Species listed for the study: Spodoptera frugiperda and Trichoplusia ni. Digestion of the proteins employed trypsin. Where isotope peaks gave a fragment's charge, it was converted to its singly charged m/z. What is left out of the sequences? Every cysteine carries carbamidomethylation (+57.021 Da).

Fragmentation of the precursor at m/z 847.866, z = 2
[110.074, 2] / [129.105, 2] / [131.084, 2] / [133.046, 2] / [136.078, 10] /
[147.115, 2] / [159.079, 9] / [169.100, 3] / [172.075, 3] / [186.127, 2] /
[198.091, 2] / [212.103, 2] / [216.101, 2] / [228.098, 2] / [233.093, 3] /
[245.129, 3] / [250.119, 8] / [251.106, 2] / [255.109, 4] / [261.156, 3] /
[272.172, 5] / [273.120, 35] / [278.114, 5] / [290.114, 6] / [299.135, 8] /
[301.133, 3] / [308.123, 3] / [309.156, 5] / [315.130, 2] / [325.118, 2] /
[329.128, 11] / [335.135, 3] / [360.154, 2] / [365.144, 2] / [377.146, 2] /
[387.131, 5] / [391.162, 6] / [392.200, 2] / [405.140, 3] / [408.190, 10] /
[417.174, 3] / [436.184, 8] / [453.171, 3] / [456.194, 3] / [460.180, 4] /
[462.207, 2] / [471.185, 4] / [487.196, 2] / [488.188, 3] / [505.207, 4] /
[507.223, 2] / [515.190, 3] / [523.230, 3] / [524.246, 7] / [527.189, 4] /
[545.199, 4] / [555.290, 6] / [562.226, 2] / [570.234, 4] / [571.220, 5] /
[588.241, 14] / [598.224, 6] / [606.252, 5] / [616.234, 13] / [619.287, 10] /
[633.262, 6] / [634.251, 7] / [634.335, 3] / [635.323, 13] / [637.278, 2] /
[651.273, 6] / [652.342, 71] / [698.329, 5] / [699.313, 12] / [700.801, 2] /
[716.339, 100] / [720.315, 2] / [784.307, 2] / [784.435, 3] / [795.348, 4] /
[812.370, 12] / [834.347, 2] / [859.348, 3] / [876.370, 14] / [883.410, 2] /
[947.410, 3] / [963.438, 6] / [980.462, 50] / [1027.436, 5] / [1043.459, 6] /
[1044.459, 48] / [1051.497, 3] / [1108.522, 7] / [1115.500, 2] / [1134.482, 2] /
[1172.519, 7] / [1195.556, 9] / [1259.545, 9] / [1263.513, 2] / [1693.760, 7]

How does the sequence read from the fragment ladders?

Precursor (2+) at m/z 847.866: neutral mass 1693.717 Da.

y series, C-terminal residue first, counted from water plus a proton (19.018):
y1 147.115: +128.097 = K
y2 261.156: +114.041 = N
y3 408.190: +147.034 = M(+15.99)
y5 619.287: +211.097 = a gap consistent with N + P
y6 716.339: +97.052 = P
y7 876.370: +160.031 = C(+57.02)
y8 947.410: +71.040 = A
y9 1044.459: +97.049 = P
y10 1115.500: +71.041 = A
y11 1172.519: +57.019 = G
y12 1259.545: +87.026 = S
Difference between MH+ and the last y ion: 435.18 = a gap (residues unknown)

For the b series, read from the N-terminus and start from a proton (1.007):
b(n) 273.120: +272.113 = a gap (residues unknown)
b(n) 436.184: +163.064 = Y
b(n) 651.273: +215.089 = a gap consistent with N + T, or Q + S

From these steps alone: <gap 272.113>YSGAPACP<gap 211.097>M[Oxidation]NK.

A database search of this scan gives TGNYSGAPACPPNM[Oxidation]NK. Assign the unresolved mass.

Gap 272.113 -> TGN (272.112)
Gap 211.097 -> PN (211.096)
The whole peptide comes to 1693.719 Da, against 1693.717 measured.

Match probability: 98%
Ions assigned: y1 147.115 | y2 261.156 | y3 408.190 | y5 619.287 | y6 716.339 | y7 876.370 | y8 947.410 | y9 1044.459 | y10 1115.500 | y11 1172.519 | y12 1259.545 | b3 273.120 | b4 436.184 | b7 651.273 | y3-NH3 391.162 | y5-CH4SO 555.290 | y6-CH4SO 652.342 | y6-NH3 699.313 | y7-CH4SO 812.370 | y7-NH3 859.348 | y8-CH4SO 883.410 | y9-CH4SO 980.462 | y9-NH3 1027.436 | y10-CH4SO 1051.497 | y11-CH4SO 1108.522 | y12-CH4SO 1195.556 | b3-H2O 255.109 | b5-H2O 505.207 | b6-H2O 562.226 | b7-H2O 633.262 | b7-NH3 634.251 | int PN 212.103 | int NY-CO 250.119 | int NY 278.114 | int YSG-H2O 290.114 | int YSG 308.123 | int PPN 309.156 | int PAC 329.128 | int GNY 335.135 | int NYS 365.144 | int PPNM[Oxidation] 456.194 | int PACPP 523.230 | int PPNM[Oxidation]N 570.234 | int PACPPN 637.278